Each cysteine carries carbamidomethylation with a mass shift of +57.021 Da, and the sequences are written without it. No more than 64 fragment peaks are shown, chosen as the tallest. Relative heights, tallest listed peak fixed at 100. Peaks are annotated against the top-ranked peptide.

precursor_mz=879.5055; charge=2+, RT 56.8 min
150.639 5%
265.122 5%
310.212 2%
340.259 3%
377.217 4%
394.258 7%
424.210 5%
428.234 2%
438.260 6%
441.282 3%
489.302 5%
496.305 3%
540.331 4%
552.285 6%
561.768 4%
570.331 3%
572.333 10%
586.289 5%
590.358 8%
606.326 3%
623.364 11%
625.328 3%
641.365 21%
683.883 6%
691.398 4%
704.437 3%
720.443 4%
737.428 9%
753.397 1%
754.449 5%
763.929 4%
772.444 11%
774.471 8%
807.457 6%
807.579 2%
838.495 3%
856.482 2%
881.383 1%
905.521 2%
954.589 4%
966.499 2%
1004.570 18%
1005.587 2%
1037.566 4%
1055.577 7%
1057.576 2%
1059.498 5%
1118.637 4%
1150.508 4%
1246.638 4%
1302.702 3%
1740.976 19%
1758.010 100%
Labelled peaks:
mz,ion
489.302,y5
590.358,y6
774.471,y8
1004.570,y10
1302.702,y13
772.444,y16^2
570.331,b6
641.365,b7
754.449,b8
1055.577,b11
572.333,y6-18
763.929,y16-17^2
310.212,b3-18
737.428,b8-17
1037.566,b11-18
1758.010,prec
Leading candidate: LTLGANAITEALTIAASK
Certainty: 50%
Alternatives: ITLGANAITEALTIAASK, probability 50%
The sequence fits with Ile and with Leu.

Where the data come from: The origin of the sample is Flavobacterium johnsoniae. Protease for the digest: trypsin. Spectra were acquired on timsTOF Pro.